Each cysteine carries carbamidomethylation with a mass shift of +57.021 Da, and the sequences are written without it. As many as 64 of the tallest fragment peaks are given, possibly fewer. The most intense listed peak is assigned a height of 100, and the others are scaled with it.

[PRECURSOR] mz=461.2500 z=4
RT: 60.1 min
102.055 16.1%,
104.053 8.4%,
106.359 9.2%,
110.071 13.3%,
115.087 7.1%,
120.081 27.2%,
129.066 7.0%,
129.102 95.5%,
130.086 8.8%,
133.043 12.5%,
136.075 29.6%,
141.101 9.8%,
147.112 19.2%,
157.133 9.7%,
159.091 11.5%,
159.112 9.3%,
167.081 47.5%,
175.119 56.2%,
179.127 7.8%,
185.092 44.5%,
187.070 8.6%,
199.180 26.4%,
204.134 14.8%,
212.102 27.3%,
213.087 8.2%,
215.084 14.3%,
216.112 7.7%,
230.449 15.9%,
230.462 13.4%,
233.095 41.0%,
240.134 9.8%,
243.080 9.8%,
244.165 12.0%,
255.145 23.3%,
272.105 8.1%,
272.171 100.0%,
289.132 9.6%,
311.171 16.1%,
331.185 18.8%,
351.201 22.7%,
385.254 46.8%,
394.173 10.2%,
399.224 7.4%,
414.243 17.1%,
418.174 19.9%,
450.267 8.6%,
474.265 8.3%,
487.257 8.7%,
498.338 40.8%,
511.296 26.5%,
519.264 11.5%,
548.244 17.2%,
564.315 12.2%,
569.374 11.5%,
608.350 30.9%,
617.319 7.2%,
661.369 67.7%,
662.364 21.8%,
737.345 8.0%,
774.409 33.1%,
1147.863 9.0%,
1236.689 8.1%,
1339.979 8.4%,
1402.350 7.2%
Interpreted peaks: y1 +R (175.119), y2 +P (272.171), y3 +L (385.254), y4 +L (498.338), y5 +A (569.374), b2 +CK (289.132), b3 +E (418.174), y2-NH3 (255.145), y11-H2O (1236.689), b2-NH3 (272.105), a1 (133.043), immonium E (102.055)
ID: CKELGLEKEDAALLPR
Confidence: fairly confident
Alternative assignments: none in contention
PTMs: only the fixed ones
Calculated mass: 1840.9717 Da
Intensity explained: 27%
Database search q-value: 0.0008
Species: Homo sapiens
Residues the ladder does not order: C1-K2, L4-A11

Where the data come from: The biological source of the sample is Homo sapiens. Experimental condition: strain: HEK293T; material: cells, streptavidin pull-down of biotinylated proteins; treatment: biotin; dose: 500 µM biotin; time: 3 h biotin labelling; medium: DMEM with 10% fetal bovine serum. The digesting enzyme was trypsin. Fragment spectra were generated by HCD and measured on LTQ Orbitrap Velos.